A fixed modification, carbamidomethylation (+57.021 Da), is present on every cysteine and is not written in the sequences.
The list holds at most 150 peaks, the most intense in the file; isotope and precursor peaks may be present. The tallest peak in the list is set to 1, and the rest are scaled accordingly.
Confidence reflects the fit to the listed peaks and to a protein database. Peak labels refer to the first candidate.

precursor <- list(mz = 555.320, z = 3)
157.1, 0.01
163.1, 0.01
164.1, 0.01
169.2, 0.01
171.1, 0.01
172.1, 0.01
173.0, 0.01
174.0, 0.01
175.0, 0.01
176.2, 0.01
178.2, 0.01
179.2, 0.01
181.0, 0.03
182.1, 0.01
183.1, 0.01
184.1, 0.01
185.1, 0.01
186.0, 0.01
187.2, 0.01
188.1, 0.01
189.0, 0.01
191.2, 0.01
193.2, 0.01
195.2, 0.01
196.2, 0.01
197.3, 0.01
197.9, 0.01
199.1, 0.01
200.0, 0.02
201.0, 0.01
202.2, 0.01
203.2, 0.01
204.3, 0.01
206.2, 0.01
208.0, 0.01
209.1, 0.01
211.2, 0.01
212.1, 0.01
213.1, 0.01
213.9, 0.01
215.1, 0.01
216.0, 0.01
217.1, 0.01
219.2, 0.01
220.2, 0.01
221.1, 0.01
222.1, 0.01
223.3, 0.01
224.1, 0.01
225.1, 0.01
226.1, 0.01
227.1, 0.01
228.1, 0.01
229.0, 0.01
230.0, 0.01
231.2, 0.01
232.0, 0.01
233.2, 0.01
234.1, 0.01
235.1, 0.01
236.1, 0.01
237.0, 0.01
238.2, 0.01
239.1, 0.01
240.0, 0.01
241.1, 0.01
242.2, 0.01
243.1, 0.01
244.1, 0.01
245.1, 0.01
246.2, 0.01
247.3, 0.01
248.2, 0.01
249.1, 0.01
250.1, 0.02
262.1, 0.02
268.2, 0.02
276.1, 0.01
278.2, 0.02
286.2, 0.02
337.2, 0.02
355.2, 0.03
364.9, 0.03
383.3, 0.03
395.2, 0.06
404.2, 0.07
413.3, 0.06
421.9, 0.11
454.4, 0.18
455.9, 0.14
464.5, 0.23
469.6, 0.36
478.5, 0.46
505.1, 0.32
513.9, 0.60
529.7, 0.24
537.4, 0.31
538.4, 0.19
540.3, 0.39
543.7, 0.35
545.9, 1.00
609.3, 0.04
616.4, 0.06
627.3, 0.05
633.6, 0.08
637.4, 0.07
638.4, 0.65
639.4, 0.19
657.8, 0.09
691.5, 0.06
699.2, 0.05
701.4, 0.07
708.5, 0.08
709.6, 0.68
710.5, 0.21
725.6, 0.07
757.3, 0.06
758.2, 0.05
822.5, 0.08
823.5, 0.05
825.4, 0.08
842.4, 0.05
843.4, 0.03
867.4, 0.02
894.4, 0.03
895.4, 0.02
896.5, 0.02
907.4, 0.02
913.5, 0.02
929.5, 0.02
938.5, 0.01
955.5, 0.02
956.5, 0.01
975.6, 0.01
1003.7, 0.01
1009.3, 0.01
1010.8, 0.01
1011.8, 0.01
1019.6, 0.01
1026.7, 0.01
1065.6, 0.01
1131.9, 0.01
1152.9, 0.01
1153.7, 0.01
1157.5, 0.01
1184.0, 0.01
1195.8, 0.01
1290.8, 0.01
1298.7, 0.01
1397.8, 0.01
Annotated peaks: y2 250.1, b6^2+ 364.9, b3 383.3, b7^2+ 421.9, y4 464.5, b8^2+ 478.5, b9^2+ 513.9, b5-H2O 609.3, b5 627.3, y6 638.4, y6 iso1 639.4, y7-H2O 691.5, b13-H2O^2+ 699.2, y7 709.6, y7 iso1 710.5, y8 822.5, y8 iso1 823.5, b7-NH3 825.4, b7 842.4, b7 iso1 843.4, b8 955.5, b8 iso1 956.5
Likeliest peptide: LK(+4)HEDTNLASSTIVK(+4) [99%]
PTMs: a SILAC label on K2 and a SILAC label on K15
Chemical formula: C71H114[2H]8N20O25
Bonds covered: 8 of 14
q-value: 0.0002
Protein: Beta-arrestin-2 (ARRB2, P32121)
Location: 294-308
Precursor neutral mass: 1662.938 Da
Residues the ladder does not order: L1-H3, E4-D5, T12-I13, V14-K15

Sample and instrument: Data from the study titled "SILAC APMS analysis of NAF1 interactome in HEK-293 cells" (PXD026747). Sampled organism(s): Homo sapiens. The sample: strain: Flp-In T-REx 293; material: cells; time: 3 h induction. Proteolysis was carried out with trypsin. Measured on LTQ Orbitrap Elite. The fragment scans are low resolution (about ±0.5 m/z).